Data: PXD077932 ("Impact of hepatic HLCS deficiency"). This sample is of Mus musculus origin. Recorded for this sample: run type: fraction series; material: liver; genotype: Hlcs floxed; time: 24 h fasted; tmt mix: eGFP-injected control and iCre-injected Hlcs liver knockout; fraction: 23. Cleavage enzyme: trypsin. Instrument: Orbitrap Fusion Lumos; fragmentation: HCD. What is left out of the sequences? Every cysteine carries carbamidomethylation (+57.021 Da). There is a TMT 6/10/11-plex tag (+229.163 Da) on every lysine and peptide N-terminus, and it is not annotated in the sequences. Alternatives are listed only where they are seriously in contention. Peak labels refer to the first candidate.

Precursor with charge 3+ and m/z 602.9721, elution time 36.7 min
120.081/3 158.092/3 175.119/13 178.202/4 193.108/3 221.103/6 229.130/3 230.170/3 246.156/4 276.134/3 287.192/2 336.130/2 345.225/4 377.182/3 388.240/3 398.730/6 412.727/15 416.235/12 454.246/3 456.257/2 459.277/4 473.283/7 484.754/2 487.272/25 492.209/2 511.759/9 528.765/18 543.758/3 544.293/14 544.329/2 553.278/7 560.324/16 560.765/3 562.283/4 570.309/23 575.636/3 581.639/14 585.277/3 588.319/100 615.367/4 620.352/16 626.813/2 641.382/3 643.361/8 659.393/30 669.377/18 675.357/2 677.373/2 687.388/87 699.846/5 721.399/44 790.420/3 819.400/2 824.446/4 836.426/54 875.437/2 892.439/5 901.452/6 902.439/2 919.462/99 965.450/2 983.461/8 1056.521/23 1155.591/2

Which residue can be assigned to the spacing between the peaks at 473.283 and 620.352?
The distance between the peaks is 147.069, which fits the residue mass of phenylalanine (F), 147.068.

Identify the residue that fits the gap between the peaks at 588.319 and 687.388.
Delta = 99.069; match: valine (V) (residue mass 99.068).

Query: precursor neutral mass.
It comes to 1805.894 Da, via (m/z − 1.00728) × 3.

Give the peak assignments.
| m/z | ion |
|---|---|
| 175.119 | y1 |
| 246.156 | y2 |
| 345.225 | y3 |
| 473.283 | y4 |
| 620.352 | y5 |
| 721.399 | y6 |
| 836.426 | y7 |
| 983.461 | y8 |
| 560.765 | y9^2+ |
| 287.192 | b1 |
| 416.235 | b2 |
| 487.272 | b3 |
| 588.319 | b4 |
| 687.388 | b5 |
| 824.446 | b6 |
| 412.727 | b6^2+ |
| 543.758 | b8^2+ |
| 158.092 | y1-NH3 |
| 229.130 | y2-NH3 |
| 456.257 | y4-NH3 |
| 819.400 | y7-NH3 |
| 919.462 | y8-CH4SO |
| 965.450 | y8-H2O |
| 1056.521 | y9-CH4SO |
| 528.765 | y9-CH4SO^2+ |
| 1155.591 | y10-CH4SO |
| 570.309 | b4-H2O |
| 669.377 | b5-H2O |
| 585.277 | b9-H2O^2+ |
| 388.240 | a2 |
| 459.277 | a3 |
| 560.324 | a4 |
| 659.393 | a5 |
| 581.639 | p-CH4SO^3+ |
| 276.134 | int(FQ) |
| 377.182 | int(TFQ) |
| 492.209 | int(DTFQ) |
| 120.081 | imm F |
| 230.170 | whole tag |

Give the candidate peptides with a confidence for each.
GEATVHM(+15.99)DTFQVAR - firm, 99%

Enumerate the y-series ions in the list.
y1, y2, y3, y4, y5, y6, y7, y8 and y9.